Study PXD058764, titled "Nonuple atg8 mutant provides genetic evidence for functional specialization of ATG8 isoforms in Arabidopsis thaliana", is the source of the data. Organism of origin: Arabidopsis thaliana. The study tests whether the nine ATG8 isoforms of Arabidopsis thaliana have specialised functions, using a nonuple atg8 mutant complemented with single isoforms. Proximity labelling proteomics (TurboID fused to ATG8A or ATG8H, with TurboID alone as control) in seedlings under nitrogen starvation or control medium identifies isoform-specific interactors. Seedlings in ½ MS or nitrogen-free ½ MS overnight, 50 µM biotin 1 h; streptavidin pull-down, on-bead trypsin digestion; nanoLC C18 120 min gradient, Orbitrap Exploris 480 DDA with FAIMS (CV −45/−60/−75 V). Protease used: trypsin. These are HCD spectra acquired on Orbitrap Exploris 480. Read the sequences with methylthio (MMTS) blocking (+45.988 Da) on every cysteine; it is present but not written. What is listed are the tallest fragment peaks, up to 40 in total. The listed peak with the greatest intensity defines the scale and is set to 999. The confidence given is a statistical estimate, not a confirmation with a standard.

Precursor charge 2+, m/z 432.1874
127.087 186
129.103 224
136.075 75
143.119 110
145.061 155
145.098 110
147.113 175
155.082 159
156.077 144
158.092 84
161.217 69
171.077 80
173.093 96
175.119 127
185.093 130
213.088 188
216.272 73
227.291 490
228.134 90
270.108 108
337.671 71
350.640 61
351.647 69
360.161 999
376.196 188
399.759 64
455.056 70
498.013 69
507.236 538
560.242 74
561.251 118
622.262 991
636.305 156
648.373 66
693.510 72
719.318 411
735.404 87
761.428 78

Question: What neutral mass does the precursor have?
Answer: Mass (neutral) 862.360 Da, computed as (m/z − 1.00728) × 2.

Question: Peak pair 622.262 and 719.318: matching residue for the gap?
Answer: Observed 97.056, residue mass 97.053, matched to proline (P).

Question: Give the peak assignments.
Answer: 127.09 int GP-CO | 145.06 b2 | 155.08 int GP | 158.09 y1-NH3 | 175.12 y1 | 185.09 int PD-CO | 213.09 int PD | 270.11 int GPD | 351.65 y6-NH3^2 | 360.16 y6^2 | 376.20 y3 | 507.24 y4 | 622.26 y5 | 719.32 y6

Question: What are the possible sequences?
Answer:
1. SGPDMNSR (99%)